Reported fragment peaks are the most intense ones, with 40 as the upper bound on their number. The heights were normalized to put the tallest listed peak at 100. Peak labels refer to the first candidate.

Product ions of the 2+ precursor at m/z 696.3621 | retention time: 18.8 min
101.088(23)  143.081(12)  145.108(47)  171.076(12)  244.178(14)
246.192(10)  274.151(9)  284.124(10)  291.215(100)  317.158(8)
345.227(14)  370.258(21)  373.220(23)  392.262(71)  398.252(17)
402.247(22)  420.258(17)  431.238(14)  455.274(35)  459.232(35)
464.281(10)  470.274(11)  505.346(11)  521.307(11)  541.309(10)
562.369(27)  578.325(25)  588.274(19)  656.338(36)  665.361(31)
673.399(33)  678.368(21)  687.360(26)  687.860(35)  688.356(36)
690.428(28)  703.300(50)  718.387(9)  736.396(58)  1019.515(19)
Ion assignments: y1 +K[iTRAQ4plex] (291.22); y2 +E (420.26); y3 +T (521.31); y4 +G (578.33); y5 +S (665.36); y6 +A (736.40); y9 +PAD (1019.52); b1 +[iTRAQ4plex]-V (244.18); b2 +E (373.22); b3 +P (470.27); b4 +A (541.31); b5 +D (656.34); y2-H2O (402.25); y6-H2O (718.39); a2 (345.23); parent-H2O++ (687.36); parent-NH3++ (687.86); internal-PAD (284.12); whole tag (145.11); parent-NH3++ iso1 (688.36)
Assignment: [iTRAQ4plex]-VEPADASGTEK[iTRAQ4plex]
Chance of being right: 0.99
Mods: an iTRAQ 4-plex tag on the N-terminus and an iTRAQ 4-plex tag on K11
Chemical formula: C53[13C]6H98N14[15N]2O22
Matched intensity: 54%
Cleavages seen: 10 of 10
Species: Homo sapiens
Precursor neutral mass: 1390.710 Da
Order not fixed by the main ion series: none

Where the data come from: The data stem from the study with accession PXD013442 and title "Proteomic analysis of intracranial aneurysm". The sample was prepared from Homo sapiens. Sample conditions: material: brain vessel tissue; groups in itraq mix: control and three intracranial aneurysm subgroups (pooled). The protease used was trypsin. Instrument: LTQ Orbitrap (fragmentation by HCD).